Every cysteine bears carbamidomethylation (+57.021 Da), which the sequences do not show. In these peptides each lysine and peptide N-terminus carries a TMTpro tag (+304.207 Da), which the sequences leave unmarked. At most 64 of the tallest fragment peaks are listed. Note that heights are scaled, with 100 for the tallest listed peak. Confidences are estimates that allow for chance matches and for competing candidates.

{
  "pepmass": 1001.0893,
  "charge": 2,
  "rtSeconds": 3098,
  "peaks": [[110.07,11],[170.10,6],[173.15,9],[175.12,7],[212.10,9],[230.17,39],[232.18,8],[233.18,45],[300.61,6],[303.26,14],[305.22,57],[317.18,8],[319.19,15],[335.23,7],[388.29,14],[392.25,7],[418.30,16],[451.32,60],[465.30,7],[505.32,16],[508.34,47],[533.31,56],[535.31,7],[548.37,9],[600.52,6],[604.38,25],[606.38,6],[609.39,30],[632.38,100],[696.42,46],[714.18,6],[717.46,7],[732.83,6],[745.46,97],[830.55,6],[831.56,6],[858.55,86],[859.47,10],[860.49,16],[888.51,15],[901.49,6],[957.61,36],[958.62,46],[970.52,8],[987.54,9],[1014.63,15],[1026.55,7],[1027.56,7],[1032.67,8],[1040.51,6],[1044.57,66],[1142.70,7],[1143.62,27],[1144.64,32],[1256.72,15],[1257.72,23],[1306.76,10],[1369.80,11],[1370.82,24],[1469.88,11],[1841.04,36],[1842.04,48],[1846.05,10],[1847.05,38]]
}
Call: PMVLLVGQYSTGK
ID confidence: near certain, 99%
Alternatives: nothing close
Formula: C79[13C]14H155N17[15N]4O24S | Calculated mass: 2000.1626 Da | Matched intensity: 58% | Bond coverage: 11 of 12 | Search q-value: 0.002
Peak annotations: 632.38 b3 | 745.46 b4 | 858.55 b5 | 1044.57 y7 | 451.32 y1 | 305.22 whole tag | 533.31 b2 | 508.34 y2 | 696.42 y4 | 957.61 b6 | 609.39 y3 | 604.38 a3 | 1257.72 y9 iso1 | 505.32 a2 | 1014.63 b7 | 1256.72 y9 | 1369.80 y10 | 987.54 y6 | 970.52 y6-NH3 | 1027.56 y7-H2O iso1 | 1026.55 y7-H2O | 1142.70 b8 | 831.56 a5 iso1 | 830.55 a5

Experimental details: The sample was taken from Homo sapiens. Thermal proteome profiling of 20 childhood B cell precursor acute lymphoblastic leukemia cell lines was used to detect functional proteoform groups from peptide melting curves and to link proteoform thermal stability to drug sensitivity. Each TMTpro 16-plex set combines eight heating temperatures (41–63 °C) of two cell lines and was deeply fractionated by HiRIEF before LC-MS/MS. The enzyme used for digestion was trypsin. The spectra come from Q Exactive HF, and fragmentation was by HCD.